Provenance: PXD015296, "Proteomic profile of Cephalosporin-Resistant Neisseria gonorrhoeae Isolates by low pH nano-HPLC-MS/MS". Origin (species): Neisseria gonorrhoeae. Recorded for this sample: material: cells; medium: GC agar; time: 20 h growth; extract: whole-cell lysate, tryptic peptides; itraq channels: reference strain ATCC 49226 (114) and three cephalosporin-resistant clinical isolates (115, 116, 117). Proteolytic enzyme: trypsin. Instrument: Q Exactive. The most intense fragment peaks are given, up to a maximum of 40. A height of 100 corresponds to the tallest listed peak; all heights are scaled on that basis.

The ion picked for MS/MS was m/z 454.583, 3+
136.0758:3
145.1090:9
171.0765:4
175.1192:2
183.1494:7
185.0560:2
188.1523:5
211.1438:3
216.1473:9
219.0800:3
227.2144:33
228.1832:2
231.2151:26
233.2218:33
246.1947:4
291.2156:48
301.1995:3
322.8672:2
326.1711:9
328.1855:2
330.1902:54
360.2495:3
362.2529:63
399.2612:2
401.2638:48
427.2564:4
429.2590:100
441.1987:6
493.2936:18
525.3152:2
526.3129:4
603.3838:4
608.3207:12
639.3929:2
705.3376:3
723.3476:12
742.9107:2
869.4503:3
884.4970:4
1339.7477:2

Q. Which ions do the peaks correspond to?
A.
y1 +K[iTRAQ4plex]: 291.2156
y2 +A: 362.2529
y3 +M: 493.2936
y4 +D: 608.3207
y5 +D: 723.3476
b1 +[iTRAQ4plex]-A: 216.1473
b2 +N: 330.1902
b3 +V: 429.2590
b4 +P: 526.3129
b5 +L: 639.3929
b7 +DD: 869.4503
y5-H2O: 705.3376
a1: 188.1523
a3: 401.2638
int. PL-CO: 183.1494
int. PL: 211.1438
int. PLD: 326.1711
int. PLDD: 441.1987
intact tag: 145.1090

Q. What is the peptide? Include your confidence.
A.
1) [iTRAQ4plex]-ANVPLDDMAK[iTRAQ4plex] [99%]

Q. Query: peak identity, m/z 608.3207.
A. m/z 608.3207, ion y4, the last 4 residues (DMAK), charge 1+.